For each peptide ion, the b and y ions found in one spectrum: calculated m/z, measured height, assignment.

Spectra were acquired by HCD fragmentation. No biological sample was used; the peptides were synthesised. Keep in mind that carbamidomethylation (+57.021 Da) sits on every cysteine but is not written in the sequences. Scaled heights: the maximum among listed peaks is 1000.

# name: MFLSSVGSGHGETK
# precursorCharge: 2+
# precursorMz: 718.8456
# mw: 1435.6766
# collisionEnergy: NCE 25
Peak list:
147.11 50 (y1)
248.16 180 (y2)
279.12 880 (b2)
377.20 20 (y3)
392.20 340 (b3)
434.22 140 (y4)
436.22 10 (y9^2)
479.23 140 (b4)
479.73 30 (y10^2)
523.25 160 (y11^2)
566.26 50 (b5)
571.28 80 (y5)
579.79 730 (y12^2)
628.30 140 (y6)
653.33 260 (y13^2)
665.33 50 (b6)
715.34 170 (y7)
722.35 20 (b7)
772.36 1000 (y8)
871.43 340 (y9)
958.46 520 (y10)
1003.47 70 (b10)
1045.49 960 (y11)
1060.49 30 (b11)
1158.57 490 (y12)
1189.53 150 (b12)
1290.58 40 (b13)
1305.64 60 (y13)

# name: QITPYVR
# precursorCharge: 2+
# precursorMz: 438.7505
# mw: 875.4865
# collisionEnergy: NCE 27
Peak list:
175.12 100 (y1)
242.15 80 (b2)
267.66 550 (y4^2)
274.19 60 (y2)
318.18 160 (y5^2)
343.20 30 (b3)
437.25 150 (y3)
534.30 1000 (y4)
635.35 840 (y5)
748.44 50 (y6)

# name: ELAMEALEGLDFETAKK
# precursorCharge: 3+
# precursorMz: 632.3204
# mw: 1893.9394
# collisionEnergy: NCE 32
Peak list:
147.11 220 (y1)
243.13 510 (b2)
275.21 120 (y2)
314.17 300 (b3)
346.24 110 (y3)
362.21 30 (y6^2)
419.72 50 (y7^2)
445.21 70 (b4)
447.29 250 (y4)
476.26 30 (y8^2)
504.77 170 (y9^2)
569.29 280 (y10^2)
574.25 60 (b5)
576.34 170 (y5)
625.83 290 (y11^2)
645.29 120 (b6)
661.35 500 (y12^2)
723.40 370 (y6)
725.87 560 (y13^2)
791.40 330 (y14^2)
826.91 230 (y15^2)
838.43 650 (y7)
883.46 20 (y16^2)
951.51 200 (y8)
1008.54 1000 (y9)
1137.58 730 (y10)
1250.66 210 (y11)
1321.70 120 (y12)
1450.74 50 (y13)

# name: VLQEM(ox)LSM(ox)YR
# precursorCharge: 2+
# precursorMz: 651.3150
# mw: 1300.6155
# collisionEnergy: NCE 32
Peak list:
175.12 190 (y1)
213.16 550 (b2)
338.18 260 (y2)
341.22 270 (b3)
416.69 100 (y6^2)
470.26 110 (b4)
485.22 230 (y3)
545.24 170 (y8^2)
572.25 1000 (y4)
601.78 170 (y9^2)
617.30 60 (b5)
685.33 600 (y5)
730.38 30 (b6)
832.37 450 (y6)
961.41 900 (y7)
1089.47 510 (y8)
1202.55 40 (y9)

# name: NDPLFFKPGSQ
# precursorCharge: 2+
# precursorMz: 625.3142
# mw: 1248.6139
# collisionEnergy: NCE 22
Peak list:
230.08 150 (b2)
327.13 40 (b3)
440.21 40 (b4)
510.78 1000 (y9^2)
568.29 40 (y10^2)
587.28 60 (b5)
663.35 90 (y6)
810.41 110 (y7)
923.50 30 (y8)
1020.55 150 (y9)

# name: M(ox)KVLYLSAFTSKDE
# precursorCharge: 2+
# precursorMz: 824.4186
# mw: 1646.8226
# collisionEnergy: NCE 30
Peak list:
148.06 300 (y1)
263.09 70 (y2)
276.14 870 (b2)
375.21 1000 (b3)
391.18 270 (y3)
478.21 330 (y4)
488.29 290 (b4)
579.26 370 (y5)
651.35 210 (b5)
726.33 300 (y6)
750.90 230 (y13^2)
764.44 150 (b6)
797.37 120 (y7)
851.47 80 (b7)
884.40 490 (y8)
997.48 330 (y9)
1160.55 420 (y10)
1273.63 550 (y11)
1372.70 290 (y12)